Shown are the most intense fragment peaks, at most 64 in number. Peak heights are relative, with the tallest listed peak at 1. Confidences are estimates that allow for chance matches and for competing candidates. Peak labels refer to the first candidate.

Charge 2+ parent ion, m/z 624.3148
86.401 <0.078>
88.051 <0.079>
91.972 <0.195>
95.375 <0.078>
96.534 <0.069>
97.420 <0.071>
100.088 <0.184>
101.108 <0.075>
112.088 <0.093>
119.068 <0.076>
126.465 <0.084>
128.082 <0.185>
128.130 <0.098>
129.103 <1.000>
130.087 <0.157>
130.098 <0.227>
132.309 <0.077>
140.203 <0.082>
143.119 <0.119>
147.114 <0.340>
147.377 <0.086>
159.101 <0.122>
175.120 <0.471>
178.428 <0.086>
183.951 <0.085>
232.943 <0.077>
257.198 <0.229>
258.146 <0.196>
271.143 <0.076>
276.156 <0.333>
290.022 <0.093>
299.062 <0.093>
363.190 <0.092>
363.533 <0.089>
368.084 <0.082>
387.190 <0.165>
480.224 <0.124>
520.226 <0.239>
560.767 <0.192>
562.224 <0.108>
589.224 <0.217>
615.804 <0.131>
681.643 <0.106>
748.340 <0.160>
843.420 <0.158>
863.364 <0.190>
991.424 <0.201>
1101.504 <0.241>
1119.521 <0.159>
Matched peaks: 147.11 -> y1 +K; 276.16 -> y2 +E; 520.23 -> y4 +DE; 748.34 -> y6 +LD; 863.36 -> y7 +D; 991.42 -> y8 +Q; 1119.52 -> y9 +K; 257.20 -> b2 +KK; 843.42 -> b7; 1101.50 -> b9 +EE; 129.10 -> y1-H2O; 130.09 -> y1-NH3; 258.15 -> y2-H2O; 387.19 -> y3-H2O; 101.11 -> a1; 615.80 -> precursor-NH3²⁺
Possible sequences:
- KKQDLDDEEK 99%
Calculated monoisotopic mass: 1246.6041 Da | Protein's organism: Homo sapiens | Precursor neutral mass: 1246.615 Da | Order not shown by the fragments: L5-D6

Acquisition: Sample organism: Homo sapiens. Conditions of this sample: strain: U2OS Flp-In/T-REx; material: cells, chromatin-enriched fraction; treatment: UV-C irradiation; dose: 20 J/m2; time: 1 h after UV; medium: DMEM with 10% fetal bovine serum. The proteins underwent trypsin digestion. The instrument in this experiment was Q Exactive; ions were fragmented by HCD.